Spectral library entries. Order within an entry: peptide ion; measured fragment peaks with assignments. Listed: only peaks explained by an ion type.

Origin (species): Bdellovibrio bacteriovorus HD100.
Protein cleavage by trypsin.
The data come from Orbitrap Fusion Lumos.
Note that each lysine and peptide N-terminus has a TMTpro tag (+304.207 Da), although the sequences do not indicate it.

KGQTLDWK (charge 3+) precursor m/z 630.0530
305.21 Th, 401 <cleaved tag>
369.26 Th, 77 <b1++>
451.32 Th, 1000 <y1>
461.80 Th, 111 <b3++>
512.33 Th, 315 <b4++>
620.38 Th, 103 <y2-NH3>
624.38 Th, 127 <parent-NH3+++>
626.38 Th, 690 <b6++>
637.40 Th, 672 <y2>
752.42 Th, 301 <y3>
922.60 Th, 77 <b3>
966.56 Th, 156 <y5>
1151.64 Th, 229 <y7>
1251.76 Th, 203 <b6>
Estimated probability: 0.99

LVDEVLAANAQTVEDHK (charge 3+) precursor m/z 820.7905
257.12 Th, 77 <internal AAN>
294.69 Th, 164 <y2++>
305.21 Th, 122 <cleaved tag>
314.15 Th, 38 <internal NAQ>
328.16 Th, 47 <internal AANA>
344.14 Th, 42 <internal VDE>
352.21 Th, 85 <y3++>
390.30 Th, 64 <a1>
407.72 Th, 66 <y4-H2O++>
416.73 Th, 81 <y4++>
418.30 Th, 240 <b1>
451.32 Th, 447 <y1>
466.26 Th, 96 <y5++>
516.78 Th, 107 <y6++>
517.37 Th, 152 <b2>
572.30 Th, 87 <y7-NH3++>
588.38 Th, 584 <y2>
616.33 Th, 73 <y8++>
632.39 Th, 286 <b3>
673.35 Th, 68 <y9++>
703.40 Th, 255 <y3>
708.87 Th, 53 <y10++>
733.44 Th, 36 <a4>
744.39 Th, 42 <y11++>
761.43 Th, 796 <b4>
814.43 Th, 91 <y4-H2O>
815.12 Th, 84 <parent-NH3+++>
815.45 Th, 176 <parent-NH3+++ isotope>
832.44 Th, 323 <y4>
860.50 Th, 1000 <b5>
931.51 Th, 202 <y5>
973.59 Th, 458 <b6>
1014.55 Th, 30 <y6-H2O>
1032.56 Th, 260 <y6>
1044.62 Th, 336 <b7>
1115.66 Th, 187 <b8>
1142.61 Th, 82 <y7-H2O>
1143.60 Th, 118 <y7-NH3>
1160.62 Th, 87 <y7>
1229.70 Th, 88 <b9>
1231.66 Th, 107 <y8>
1300.74 Th, 68 <b10>
1345.70 Th, 83 <y9>
1416.74 Th, 100 <y10>
1487.78 Th, 67 <y11>
1488.78 Th, 69 <y11 isotope>
1600.87 Th, 34 <y12>
Estimated probability: 0.99

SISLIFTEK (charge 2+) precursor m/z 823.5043
305.21 Th, 306 <cleaved tag>
392.25 Th, 273 <b1>
451.32 Th, 1000 <y1>
505.33 Th, 220 <b2>
580.36 Th, 128 <y2>
592.36 Th, 338 <b3>
677.45 Th, 105 <a4>
681.41 Th, 289 <y3>
705.45 Th, 482 <b4>
814.50 Th, 160 <parent-H2O++>
818.53 Th, 556 <b5>
828.48 Th, 337 <y4>
941.56 Th, 238 <y5>
965.60 Th, 230 <b6>
1195.69 Th, 250 <b8>
Estimated probability: 0.99